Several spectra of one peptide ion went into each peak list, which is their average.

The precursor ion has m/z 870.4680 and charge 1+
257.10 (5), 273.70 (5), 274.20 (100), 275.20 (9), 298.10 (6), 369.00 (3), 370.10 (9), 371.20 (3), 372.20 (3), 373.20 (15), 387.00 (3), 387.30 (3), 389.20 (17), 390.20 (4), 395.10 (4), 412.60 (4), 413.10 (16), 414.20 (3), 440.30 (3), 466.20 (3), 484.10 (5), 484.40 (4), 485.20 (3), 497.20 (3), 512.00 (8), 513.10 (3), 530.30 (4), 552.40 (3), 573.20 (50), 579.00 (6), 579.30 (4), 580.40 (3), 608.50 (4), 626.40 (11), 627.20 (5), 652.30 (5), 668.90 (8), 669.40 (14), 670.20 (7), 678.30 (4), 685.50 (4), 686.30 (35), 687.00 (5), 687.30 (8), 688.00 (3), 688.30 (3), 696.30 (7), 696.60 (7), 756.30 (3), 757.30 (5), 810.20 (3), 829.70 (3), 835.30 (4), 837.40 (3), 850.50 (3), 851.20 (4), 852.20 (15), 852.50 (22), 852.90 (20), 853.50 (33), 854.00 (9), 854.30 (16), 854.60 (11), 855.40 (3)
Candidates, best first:
1. LAPAEDVR, probability 0.99
Modifications: none | Formula: C37H63N11O13 | Monoisotopic mass: 869.4607 Da | From protein: Molybdate-binding protein ModA (modA, P37329) | Residues: 170-177 | Taxon: Escherichia coli | Order taken from the database: L1-A2, P3-E5, V7-R8
Peak annotations: y2 at 274.20 | y3 at 389.20 | y6 at 686.30 | precursor-H2O at 852.50 | precursor-NH3 at 853.50 | y3 13C at 390.20

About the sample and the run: This sample is of Escherichia coli origin. Fragmentation mode: CID. Fragment m/z values are accurate only to about 0.5.